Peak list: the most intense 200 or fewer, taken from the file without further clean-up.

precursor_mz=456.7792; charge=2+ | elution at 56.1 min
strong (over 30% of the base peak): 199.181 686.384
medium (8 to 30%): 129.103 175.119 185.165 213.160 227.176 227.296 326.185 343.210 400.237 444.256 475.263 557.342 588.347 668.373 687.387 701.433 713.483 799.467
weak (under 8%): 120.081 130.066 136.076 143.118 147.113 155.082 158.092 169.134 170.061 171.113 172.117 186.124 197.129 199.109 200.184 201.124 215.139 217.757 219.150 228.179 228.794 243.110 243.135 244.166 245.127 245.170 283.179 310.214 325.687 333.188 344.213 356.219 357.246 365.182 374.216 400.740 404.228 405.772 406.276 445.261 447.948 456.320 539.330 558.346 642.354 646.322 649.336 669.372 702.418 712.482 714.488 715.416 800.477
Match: LIELTPAR [high]
PTMs: none; Chemical formula: C41H73N11O12; Backbone bonds with an ion: 6 of 7; Observed mass: 911.544 Da; Residues the ladder does not order: P6-A7
Marked peaks: 158.09: y1-NH3 | 171.11: int. TP-CO | 175.12: y1 | 197.13: int. LT-H2O | 199.11: int. TP | 199.18: a2 | 200.18: a2 M+1 | 215.14: int. LT | 227.18: b2 | 228.18: b2 M+1 | 243.14: int. IE | 326.19: y3-NH3 | 343.21: y3 | 344.21: y3 M+1 | 356.22: b3 | 400.24: y7(2+) | 400.74: y7(2+) M+1 | 444.26: y4 | 445.26: y4 M+1 | 539.33: y5-H2O | 557.34: y5 | 558.35: y5 M+1 | 668.37: y6-H2O | 669.37: y6-H2O M+1 | 686.38: y6 | 687.39: y6 M+1 | 799.47: y7 | 800.48: y7 M+1

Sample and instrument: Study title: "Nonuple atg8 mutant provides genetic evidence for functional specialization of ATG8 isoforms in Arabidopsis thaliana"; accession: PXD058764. Taxonomy: Arabidopsis thaliana. The sample: strain: Col-0; material: seedlings, 7-day-old; extract: streptavidin pull-down of biotinylated proteins, on-bead trypsin digest. Digestion protease: trypsin. For these measurements the instrument was Orbitrap Exploris 480 and fragmentation was done by HCD.